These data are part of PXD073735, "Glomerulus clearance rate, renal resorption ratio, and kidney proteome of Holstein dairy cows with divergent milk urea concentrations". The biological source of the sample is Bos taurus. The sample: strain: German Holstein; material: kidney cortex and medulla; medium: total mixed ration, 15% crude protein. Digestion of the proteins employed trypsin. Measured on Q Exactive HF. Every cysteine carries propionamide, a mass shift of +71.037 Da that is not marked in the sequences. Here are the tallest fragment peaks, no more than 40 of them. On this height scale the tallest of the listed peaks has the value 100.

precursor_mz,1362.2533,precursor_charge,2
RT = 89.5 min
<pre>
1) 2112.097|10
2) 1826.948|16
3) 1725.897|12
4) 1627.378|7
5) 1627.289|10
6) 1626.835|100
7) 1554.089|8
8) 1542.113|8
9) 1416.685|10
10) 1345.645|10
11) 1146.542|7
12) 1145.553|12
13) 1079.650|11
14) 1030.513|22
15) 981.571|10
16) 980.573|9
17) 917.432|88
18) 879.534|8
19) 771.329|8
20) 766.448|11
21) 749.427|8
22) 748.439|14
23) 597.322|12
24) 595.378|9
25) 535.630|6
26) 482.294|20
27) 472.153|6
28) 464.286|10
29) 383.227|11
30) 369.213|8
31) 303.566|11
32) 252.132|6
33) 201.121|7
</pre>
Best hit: SILSVLNGLTVPIASIDIPSGWDVEK
Probability correct: 0.90
Calculated monoisotopic mass: 2722.4793 Da | Mass error: +4.7 ppm | Matched intensity: 76% | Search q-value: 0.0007 | Order not fixed by the main ion series: S1-I2, L3-L9, P12-I13, S15-I16, P19-K26
Labelled peaks:
201.12  b2
369.21  internal PIAS
383.23  b4-H2O
482.29  b5-H2O
595.38  b6-H2O
597.32  internal PIASID
766.45  b8-H2O
879.53  b9-H2O
917.43  y8
980.57  b10-H2O
981.57  b10-NH3
1030.51  y9
1079.65  b11-H2O
1145.55  y10
1345.65  y12
1416.69  y13
1626.84  y15
1725.90  y16
1826.95  y17